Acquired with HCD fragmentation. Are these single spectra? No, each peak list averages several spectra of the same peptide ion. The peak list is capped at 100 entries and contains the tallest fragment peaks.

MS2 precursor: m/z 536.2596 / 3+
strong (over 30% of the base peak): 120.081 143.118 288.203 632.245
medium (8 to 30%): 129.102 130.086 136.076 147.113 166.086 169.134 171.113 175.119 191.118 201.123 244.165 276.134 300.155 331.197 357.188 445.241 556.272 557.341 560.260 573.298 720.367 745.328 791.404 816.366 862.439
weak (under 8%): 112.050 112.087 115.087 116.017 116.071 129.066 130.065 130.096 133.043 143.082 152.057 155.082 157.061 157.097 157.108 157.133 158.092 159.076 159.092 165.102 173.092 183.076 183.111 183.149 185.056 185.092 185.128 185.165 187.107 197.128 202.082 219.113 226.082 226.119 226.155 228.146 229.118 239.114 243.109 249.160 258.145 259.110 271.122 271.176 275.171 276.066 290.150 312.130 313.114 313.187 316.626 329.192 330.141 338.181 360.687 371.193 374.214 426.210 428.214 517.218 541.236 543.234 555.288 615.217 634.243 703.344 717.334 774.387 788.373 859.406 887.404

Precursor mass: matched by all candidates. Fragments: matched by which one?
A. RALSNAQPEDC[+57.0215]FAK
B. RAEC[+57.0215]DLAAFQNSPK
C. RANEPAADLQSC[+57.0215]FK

RAEC[+57.0215]DLAAFQNSPK, option B. b and y ions with a match: 5 for A, 18 for B and 4 for C.

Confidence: very strong, 99%
Labelled peaks: 147.113 -> y1 | 244.165 -> y2 | 331.197 -> y3 | 445.241 -> y4 | 573.298 -> y5 | 720.367 -> y6 | 360.687 -> y6^2+ | 791.404 -> y7 | 862.439 -> y8 | 228.146 -> b2 | 357.188 -> b3 | 517.218 -> b4 | 259.110 -> b4^2+ | 632.245 -> b5 | 316.626 -> b5^2+ | 745.328 -> b6 | 816.366 -> b7 | 887.404 -> b8 | 129.102 -> y1-H2O | 130.086 -> y1-NH3 | 226.155 -> y2-H2O | 313.187 -> y3-H2O | 157.097 -> y3-H2O^2+ | 428.214 -> y4-NH3 | 555.288 -> y5-H2O | 556.272 -> y5-NH3 | 703.344 -> y6-NH3 | 615.217 -> b5-NH3 | 329.192 -> a3 | 717.334 -> a6 | 788.373 -> a7 | 859.406 -> a8 | 115.087 -> internal AA-CO | 143.082 -> internal AA | 157.133 -> internal LA-CO | 185.092 -> internal SP | 185.128 -> internal LA | 191.118 -> internal AF-CO | 201.123 -> internal DL-CO | 202.082 -> internal NS | 219.113 -> internal AF | 229.118 -> internal DL | 243.109 -> internal QN | 276.066 -> internal C[+57.0215]D | 276.134 -> internal FQ | 290.150 -> internal AAF | 300.155 -> internal DLA | 312.130 -> internal QNS-H2O | 330.141 -> internal QNS | 371.193 -> internal DLAA | 112.087 -> imm. R-NH3 | 120.081 -> imm. F | 133.043 -> imm. C(cam)